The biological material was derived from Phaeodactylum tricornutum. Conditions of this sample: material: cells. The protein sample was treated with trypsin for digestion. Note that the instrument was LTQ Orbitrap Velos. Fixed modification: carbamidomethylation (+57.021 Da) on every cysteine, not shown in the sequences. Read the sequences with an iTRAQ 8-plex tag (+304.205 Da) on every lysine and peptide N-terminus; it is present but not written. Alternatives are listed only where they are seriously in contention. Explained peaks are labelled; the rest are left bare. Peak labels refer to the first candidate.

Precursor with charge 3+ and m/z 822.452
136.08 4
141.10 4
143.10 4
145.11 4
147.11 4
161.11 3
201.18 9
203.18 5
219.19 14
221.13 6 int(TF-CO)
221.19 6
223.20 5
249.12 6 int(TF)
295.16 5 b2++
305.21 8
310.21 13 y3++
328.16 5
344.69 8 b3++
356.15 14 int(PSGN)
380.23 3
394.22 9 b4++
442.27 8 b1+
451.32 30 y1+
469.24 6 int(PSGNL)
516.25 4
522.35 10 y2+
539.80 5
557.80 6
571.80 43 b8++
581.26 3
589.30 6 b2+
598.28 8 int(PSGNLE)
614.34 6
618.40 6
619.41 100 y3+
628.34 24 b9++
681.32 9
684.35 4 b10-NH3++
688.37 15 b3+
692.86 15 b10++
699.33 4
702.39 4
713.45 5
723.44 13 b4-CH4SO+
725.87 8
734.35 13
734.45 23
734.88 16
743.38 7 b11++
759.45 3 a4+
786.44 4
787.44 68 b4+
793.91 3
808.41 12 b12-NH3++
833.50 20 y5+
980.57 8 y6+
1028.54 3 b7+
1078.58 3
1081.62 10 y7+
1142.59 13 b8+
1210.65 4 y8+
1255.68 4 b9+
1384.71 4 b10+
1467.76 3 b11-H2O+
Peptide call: HM(ox)VVPSGNLETFVDPAK
Est. probability: 99%
Calculated mass: 2464.3246 Da | Taxon: Phaeodactylum tricornutum | Measured neutral mass: 2464.334 Da | Stretches of unproven order: P5-G7, V13-D14